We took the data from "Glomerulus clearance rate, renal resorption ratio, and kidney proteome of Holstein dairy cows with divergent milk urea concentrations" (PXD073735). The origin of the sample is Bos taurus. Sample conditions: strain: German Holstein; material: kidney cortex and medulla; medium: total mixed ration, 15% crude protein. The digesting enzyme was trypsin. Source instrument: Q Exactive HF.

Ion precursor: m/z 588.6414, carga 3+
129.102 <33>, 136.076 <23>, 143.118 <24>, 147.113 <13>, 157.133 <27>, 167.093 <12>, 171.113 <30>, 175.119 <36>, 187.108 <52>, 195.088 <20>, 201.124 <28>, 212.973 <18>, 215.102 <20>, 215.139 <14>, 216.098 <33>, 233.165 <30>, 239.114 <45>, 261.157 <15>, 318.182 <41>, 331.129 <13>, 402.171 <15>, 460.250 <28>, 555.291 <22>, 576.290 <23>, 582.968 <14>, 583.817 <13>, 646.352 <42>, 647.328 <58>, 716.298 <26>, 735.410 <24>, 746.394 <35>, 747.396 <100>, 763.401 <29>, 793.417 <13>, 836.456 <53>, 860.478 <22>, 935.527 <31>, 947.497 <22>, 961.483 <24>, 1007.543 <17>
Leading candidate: THSDQFLVTFKEVGR
ID confidence: confident
Could also be: none
Chemical formula: C79H122N22O24 | Monoisotopic mass: 1762.9002 Da | Mass error: +1.2 ppm | Intensity explained: 25% | Neutral mass: 1762.902 Da
Ions assigned:
175.12	y1
460.25	y4
735.41	y6
836.46	y7
935.53	y8
763.40	y13(2+)
239.11	b2
716.30	b6
582.97	precursor-NH3(3+)
Probably mixed in: VAFITGGGTGLGK [z=2] - y1 147.11, b2 171.11, b3 318.18, b7 646.35, y9 747.40, y10 860.48, y11 1007.54